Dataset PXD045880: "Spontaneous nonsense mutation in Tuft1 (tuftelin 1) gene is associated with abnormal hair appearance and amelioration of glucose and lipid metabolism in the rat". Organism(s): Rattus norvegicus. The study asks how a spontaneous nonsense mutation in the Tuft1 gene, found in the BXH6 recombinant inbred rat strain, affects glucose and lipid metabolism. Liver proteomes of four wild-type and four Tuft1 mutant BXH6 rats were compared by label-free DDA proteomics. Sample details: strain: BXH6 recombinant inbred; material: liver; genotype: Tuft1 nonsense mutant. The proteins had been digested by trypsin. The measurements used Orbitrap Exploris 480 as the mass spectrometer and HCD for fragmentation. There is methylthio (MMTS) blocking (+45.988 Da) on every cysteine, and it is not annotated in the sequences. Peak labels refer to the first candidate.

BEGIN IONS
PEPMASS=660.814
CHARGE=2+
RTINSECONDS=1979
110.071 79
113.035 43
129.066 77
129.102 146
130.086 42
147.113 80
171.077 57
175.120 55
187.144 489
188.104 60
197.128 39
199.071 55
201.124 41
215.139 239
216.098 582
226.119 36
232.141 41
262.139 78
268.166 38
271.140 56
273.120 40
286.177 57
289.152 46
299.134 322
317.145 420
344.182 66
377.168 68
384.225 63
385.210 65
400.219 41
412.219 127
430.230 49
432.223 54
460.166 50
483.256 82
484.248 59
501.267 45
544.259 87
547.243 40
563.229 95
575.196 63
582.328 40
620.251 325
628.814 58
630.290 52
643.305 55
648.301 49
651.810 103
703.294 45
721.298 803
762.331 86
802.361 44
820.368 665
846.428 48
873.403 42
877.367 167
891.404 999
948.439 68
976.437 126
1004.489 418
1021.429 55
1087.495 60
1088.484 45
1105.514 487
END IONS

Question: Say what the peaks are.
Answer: 147.113 = y1; 262.139 = y2; 377.168 = y3; 563.229 = y5; 620.251 = y6; 721.298 = y7; 820.368 = y8; 891.404 = y9; 1004.489 = y10; 216.098 = b2; 317.145 = b3; 430.230 = b4; 501.267 = b5; 129.102 = y1-H2O; 130.086 = y1-NH3; 703.294 = y7-H2O; 802.361 = y8-H2O; 199.071 = b2-NH3; 299.134 = b3-H2O; 412.219 = b4-H2O; 483.256 = b5-H2O; 582.328 = b6-H2O; 188.104 = a2; 289.152 = a3; 651.810 = prec-H2O(2+); 187.144 = internal-TL-CO; 197.128 = internal-TL-H2O; 201.124 = internal-VT; 215.139 = internal-TL; 268.166 = internal-TLA-H2O; 286.177 = internal-TLA; 400.219 = internal-NTLA

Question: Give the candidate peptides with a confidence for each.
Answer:
1. TNTLAVTGGEDDK 0.90